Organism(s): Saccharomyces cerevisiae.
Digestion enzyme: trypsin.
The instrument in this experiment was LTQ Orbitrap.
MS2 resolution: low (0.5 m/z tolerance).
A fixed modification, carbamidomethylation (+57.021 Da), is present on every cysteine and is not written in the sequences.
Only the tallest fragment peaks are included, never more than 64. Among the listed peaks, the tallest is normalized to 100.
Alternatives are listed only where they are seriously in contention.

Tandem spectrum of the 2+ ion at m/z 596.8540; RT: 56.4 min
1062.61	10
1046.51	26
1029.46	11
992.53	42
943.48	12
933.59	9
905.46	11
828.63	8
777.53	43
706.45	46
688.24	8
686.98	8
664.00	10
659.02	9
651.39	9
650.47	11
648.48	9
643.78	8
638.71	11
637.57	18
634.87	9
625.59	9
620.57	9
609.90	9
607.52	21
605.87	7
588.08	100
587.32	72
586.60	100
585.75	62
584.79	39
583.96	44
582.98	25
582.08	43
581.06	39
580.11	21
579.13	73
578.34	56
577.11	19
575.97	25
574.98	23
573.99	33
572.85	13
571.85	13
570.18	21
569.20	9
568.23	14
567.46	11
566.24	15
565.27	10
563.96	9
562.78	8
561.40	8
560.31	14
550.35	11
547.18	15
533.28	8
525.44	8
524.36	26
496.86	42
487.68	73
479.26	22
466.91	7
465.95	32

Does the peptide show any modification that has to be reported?
Yes, it has a heavy SILAC label on K11.

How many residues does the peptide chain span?
Residue count: 11.

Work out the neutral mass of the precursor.
With 1.00728 as the proton mass, (m/z − 1.00728) × 2 = 1191.693 Da.

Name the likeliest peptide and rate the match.
VTSQAVNNLIK[Label:13C(6)]
Reliability: 0.99

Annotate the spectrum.
y9^2 = 496.86; p-H2O^2 = 588.08; y5 = 607.52; y6 = 706.45; y7 = 777.53; y8 = 905.46; y9 = 992.53

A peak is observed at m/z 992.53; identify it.
At m/z 992.53 the ion is y9, which denotes the last 9 residues (SQAVNNLIK), charge 1+.

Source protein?
Ribonuclease P/MRP protein subunit RPP1 (RPP1, P38786), residues 18 to 28.

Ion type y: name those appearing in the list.
y5, y6, y7, y8 and y9.